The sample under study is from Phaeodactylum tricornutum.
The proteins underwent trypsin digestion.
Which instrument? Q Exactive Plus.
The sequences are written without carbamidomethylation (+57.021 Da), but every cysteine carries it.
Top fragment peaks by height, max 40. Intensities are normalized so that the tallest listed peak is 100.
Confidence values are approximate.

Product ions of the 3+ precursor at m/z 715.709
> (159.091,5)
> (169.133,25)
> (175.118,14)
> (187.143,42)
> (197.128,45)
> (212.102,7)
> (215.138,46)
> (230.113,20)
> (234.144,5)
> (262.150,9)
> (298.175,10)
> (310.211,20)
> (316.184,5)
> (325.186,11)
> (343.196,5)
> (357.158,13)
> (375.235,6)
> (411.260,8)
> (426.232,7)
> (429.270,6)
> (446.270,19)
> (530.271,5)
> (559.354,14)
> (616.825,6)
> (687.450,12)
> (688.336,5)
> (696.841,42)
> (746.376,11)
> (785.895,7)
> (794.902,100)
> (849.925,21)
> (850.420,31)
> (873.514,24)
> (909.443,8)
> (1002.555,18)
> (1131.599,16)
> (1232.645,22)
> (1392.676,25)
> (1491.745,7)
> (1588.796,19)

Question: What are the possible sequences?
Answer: ITLTQPVCTEEGEKIALSR
Certainty: 90%

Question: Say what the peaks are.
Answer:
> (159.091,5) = n/a
> (169.133,25) = n/a
> (175.118,14) = y1+
> (187.143,42) = a2+
> (197.128,45) = b2-H2O+
> (212.102,7) = int TQ-H2O
> (215.138,46) = b2+
> (230.113,20) = int TQ
> (234.144,5) = n/a
> (262.150,9) = y2+
> (298.175,10) = int TLT-H2O
> (310.211,20) = b3-H2O+
> (316.184,5) = int TLT
> (325.186,11) = int QPV
> (343.196,5) = int LTQ
> (357.158,13) = int PVC
> (375.235,6) = y3+
> (411.260,8) = b4-H2O+
> (426.232,7) = int TQPV
> (429.270,6) = b4+
> (446.270,19) = y4+
> (530.271,5) = n/a
> (559.354,14) = y5+
> (616.825,6) = y11++
> (687.450,12) = y6+
> (688.336,5) = n/a
> (696.841,42) = y12++
> (746.376,11) = y13++
> (785.895,7) = y14-H2O++
> (794.902,100) = y14++
> (849.925,21) = y15-H2O++
> (850.420,31) = y15-H2O++ M+1
> (873.514,24) = y8+
> (909.443,8) = n/a
> (1002.555,18) = y9+
> (1131.599,16) = y10+
> (1232.645,22) = y11+
> (1392.676,25) = y12+
> (1491.745,7) = y13+
> (1588.796,19) = y14+

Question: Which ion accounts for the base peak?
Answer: The peak at m/z 794.902 belongs to y14++, i.e. the last 14 residues (PVCTEEGEKIALSR), charge 2+.

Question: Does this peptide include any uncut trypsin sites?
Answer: 1; cleavage was missed after K14.